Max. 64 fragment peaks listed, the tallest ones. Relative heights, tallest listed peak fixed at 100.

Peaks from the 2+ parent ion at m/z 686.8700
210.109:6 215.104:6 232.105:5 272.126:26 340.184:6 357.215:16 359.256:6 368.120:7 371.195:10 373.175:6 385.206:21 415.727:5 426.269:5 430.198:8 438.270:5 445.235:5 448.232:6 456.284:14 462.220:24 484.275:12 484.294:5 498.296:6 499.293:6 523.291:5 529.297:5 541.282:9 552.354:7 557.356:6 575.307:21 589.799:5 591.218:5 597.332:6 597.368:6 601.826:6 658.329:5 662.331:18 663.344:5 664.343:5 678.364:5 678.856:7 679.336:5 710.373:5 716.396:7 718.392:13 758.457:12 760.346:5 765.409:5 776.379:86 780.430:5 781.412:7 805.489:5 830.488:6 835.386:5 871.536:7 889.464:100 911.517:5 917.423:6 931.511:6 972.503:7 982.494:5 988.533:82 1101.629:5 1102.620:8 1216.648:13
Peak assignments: {"462.220": "y4", "575.307": "y5", "662.331": "y6", "776.379": "y7", "889.464": "y8", "445.235": "y8^2", "988.533": "y9", "1101.629": "y10", "1216.648": "y11", "272.126": "b3", "385.206": "b4", "484.275": "b5", "597.368": "b6", "911.517": "b9", "373.175": "y3-H2O", "780.430": "b8-H2O", "781.412": "b8-NH3", "357.215": "a4", "456.284": "a5", "678.364": "p-NH3^2", "215.104": "internal VD"}
Match: GVDIVLNSLAEDK (99%)
Modified residues: none | Chemical formula: C59H101N15O22 | Calculated monoisotopic mass: 1371.7246 Da | Share of listed intensity explained: 65% | Neutral mass: 1371.725 Da

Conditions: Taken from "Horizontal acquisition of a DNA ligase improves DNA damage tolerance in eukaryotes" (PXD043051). This one is from Adineta vaga. Recorded for this sample: material: whole animal soluble protein extract. The peptides result from digestion with trypsin. MS used: timsTOF Pro.